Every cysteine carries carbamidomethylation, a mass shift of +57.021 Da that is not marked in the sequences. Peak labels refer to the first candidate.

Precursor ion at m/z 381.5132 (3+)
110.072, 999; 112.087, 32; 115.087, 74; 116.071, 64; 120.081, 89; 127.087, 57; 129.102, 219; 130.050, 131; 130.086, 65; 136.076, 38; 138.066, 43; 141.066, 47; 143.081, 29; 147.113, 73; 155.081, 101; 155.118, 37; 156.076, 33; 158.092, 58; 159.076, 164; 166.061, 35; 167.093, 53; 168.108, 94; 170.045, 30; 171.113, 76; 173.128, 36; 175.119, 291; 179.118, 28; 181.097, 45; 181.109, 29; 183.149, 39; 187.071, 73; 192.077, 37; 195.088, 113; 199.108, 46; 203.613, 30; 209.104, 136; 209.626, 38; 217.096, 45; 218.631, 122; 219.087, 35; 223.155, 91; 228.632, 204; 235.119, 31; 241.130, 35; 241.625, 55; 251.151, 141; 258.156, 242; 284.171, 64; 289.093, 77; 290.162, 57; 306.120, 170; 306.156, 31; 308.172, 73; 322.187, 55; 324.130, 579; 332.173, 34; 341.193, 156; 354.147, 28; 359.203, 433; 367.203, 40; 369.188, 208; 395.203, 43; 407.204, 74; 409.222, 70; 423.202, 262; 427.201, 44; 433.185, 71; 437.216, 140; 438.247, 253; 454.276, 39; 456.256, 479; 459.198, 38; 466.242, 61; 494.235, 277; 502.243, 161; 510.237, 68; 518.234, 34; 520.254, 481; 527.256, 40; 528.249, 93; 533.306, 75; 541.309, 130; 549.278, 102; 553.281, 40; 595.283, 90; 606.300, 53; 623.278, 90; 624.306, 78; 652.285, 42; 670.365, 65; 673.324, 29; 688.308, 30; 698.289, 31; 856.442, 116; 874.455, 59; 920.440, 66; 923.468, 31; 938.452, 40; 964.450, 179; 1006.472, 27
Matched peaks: 175.119 [y1], 423.202 [y3], 520.254 [y4], 187.071 [b2], 324.130 [b3], 437.216 [b4], 494.235 [b5], 623.278 [b6], 158.092 [y1-NH3], 258.156 [y2-CH4SO], 359.203 [y3-CH4SO], 456.256 [y4-CH4SO], 502.243 [y4-H2O], 688.308 [y6-H2O], 938.452 [y8-H2O], 306.120 [b3-H2O], 159.076 [a2], 409.222 [a4], 466.242 [a5], 595.283 [a6], 308.172 [int. HLG], 322.187 [int. AHL], 110.072 [H immonium], 112.087 [R-NH3 immonium]
Leading candidate: DAHLGEPTM[+15.9949]R
P(correct): 0.99
Competing matches: none close
Modifications: oxidation on M9
Monoisotopic mass: 1141.5186 Da
Explained intensity: 50%
Bonds covered: 7 of 9
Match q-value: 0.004
Measured neutral mass: 1141.518 Da
Residues whose order the peaks leave open: D1-A2, T8-M9

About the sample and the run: The study covers Spodoptera frugiperda and Trichoplusia ni. Recorded for this sample: strain: Sf21; material: cells; extract: tryptic peptides, high pH reversed-phase prefractionated; method: MaxQuant Andromeda peak list, HCD FTMS. Proteolysis: trypsin. Charge deconvolution was applied to those fragments whose charge was readable.